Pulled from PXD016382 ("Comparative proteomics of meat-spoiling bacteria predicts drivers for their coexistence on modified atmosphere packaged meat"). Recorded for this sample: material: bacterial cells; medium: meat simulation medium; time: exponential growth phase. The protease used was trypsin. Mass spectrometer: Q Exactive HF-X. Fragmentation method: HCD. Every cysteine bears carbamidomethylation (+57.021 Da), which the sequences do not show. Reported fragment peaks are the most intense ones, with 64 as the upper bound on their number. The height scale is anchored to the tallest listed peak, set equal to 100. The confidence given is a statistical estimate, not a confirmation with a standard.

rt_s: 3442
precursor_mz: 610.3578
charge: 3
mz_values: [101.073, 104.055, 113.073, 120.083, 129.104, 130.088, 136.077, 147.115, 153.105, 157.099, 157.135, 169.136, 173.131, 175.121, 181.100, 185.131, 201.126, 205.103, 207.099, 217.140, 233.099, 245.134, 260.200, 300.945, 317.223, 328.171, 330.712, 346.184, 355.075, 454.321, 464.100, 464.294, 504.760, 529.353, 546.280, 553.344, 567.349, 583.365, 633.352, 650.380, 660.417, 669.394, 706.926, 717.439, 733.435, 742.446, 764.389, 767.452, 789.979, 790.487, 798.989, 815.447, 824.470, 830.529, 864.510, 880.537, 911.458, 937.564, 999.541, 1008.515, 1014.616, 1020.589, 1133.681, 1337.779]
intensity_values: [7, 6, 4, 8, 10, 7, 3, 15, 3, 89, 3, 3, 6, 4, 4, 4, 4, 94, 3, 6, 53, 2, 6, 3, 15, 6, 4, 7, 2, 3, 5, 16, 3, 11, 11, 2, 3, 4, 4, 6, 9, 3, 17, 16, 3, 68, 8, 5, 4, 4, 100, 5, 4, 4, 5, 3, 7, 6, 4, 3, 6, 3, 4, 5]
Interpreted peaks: 104.055 -> imm(M) | 120.083 -> imm(F) | 129.104 -> y1-H2O | 130.088 -> y1-NH3 | 147.115 -> y1 | 157.135 -> int. IA-CO | 173.131 -> int. SL-CO | 185.131 -> int. IA | 201.126 -> int. SL | 205.103 -> a2 | 217.140 -> int. MI-CO | 233.099 -> b2 | 245.134 -> int. MI | 260.200 -> y2 | 317.223 -> y3 | 328.171 -> b3-H2O | 330.712 -> y6 2+ | 346.184 -> b3 | 454.321 -> int. IALR | 464.294 -> y4 | 650.380 -> y12 2+ | 660.417 -> y6 | 706.926 -> y13 2+ | 717.439 -> y7 | 733.435 -> y14-H2O 2+ | 742.446 -> y14 2+ | 789.979 -> y15-H2O 2+ | 790.487 -> y15-H2O 2+ M+1 | 798.989 -> y15 2+ | 830.529 -> y8 | 864.510 -> y16 2+ | 999.541 -> b9 | 1014.616 -> y10
Call: TMIALREPSLGPVFGLK, 99%
Modifications: none | Formula: C84H141N21O22S | Theoretical neutral mass: 1828.0281 Da | Explained intensity: 70% | Cleavages seen: 13 of 16 | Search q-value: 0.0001 | Protein: Formate--tetrahydrofolate ligase (fhs, A0A2X0RNJ5) | Residues: 91-107 | Observed mass: 1828.052 Da | Stretches of unproven order: R6-E7, P8-S9, P12-V13